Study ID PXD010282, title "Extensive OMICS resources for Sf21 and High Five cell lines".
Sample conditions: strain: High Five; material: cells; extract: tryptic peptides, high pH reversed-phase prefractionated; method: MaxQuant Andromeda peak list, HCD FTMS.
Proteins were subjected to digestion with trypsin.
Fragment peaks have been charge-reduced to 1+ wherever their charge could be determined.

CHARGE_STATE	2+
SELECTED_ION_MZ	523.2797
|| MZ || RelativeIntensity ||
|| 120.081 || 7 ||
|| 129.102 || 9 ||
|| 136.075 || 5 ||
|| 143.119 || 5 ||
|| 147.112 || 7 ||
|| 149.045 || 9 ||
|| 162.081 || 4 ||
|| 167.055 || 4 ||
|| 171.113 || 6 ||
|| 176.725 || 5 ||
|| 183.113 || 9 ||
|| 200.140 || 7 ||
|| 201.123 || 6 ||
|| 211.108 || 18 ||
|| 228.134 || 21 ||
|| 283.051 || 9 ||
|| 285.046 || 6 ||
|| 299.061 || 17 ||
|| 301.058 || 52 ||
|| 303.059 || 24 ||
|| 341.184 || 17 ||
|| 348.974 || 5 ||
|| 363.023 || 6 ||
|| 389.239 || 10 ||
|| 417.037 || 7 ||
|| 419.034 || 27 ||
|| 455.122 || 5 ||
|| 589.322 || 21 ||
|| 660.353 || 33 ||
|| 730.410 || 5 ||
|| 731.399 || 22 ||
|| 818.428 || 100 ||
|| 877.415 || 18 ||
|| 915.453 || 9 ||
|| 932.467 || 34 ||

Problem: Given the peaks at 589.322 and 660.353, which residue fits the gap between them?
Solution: For a gap of 71.031, the match is alanine (A), with residue mass 71.037.

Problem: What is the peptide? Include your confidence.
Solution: LNSAAAELEK
Conf.: 0.99
Close rivals: -

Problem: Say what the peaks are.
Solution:
y_8	818.428
y_9	932.467
y_6	660.353
y_7	731.399
b_2	228.134
y_5	589.322
b_2-NH3	211.108
y_3	389.239
y_9-NH3	915.453
y_1-H2O	129.102
y_1	147.112
a_2	200.140